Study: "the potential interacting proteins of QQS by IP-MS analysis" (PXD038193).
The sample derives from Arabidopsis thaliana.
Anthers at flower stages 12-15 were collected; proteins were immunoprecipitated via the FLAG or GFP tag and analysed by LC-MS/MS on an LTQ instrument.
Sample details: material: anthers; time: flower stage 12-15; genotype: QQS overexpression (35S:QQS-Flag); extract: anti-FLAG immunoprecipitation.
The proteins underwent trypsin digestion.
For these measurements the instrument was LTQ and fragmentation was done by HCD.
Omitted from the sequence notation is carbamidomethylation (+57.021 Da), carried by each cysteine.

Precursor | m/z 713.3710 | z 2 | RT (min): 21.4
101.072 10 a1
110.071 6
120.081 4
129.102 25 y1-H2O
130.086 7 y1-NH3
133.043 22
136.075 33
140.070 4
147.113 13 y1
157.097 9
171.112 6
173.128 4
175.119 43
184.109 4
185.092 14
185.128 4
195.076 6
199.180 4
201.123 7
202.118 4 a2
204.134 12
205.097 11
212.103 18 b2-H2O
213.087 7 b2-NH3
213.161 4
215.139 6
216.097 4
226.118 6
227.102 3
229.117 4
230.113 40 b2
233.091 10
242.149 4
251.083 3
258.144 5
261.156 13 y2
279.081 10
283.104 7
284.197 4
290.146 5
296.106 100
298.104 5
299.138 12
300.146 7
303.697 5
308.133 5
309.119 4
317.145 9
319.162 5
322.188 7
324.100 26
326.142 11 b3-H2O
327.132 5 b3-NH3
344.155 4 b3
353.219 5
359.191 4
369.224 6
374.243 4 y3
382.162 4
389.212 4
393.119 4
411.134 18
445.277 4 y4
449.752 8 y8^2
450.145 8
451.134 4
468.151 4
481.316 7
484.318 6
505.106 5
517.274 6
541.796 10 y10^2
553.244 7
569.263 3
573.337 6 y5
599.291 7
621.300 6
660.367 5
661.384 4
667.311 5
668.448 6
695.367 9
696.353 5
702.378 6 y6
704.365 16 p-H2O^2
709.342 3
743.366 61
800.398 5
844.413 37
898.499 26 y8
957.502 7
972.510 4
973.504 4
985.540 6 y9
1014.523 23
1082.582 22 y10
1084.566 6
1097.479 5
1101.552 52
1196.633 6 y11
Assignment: QTNPSPVEQALNK (99%)
Mods: none | Chemical formula: C60H100N18O22 | Error: +1.0 ppm | Share of listed intensity explained: 26% | Bonds covered: 10 of 12 | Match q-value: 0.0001 | Measured neutral mass: 1424.727 Da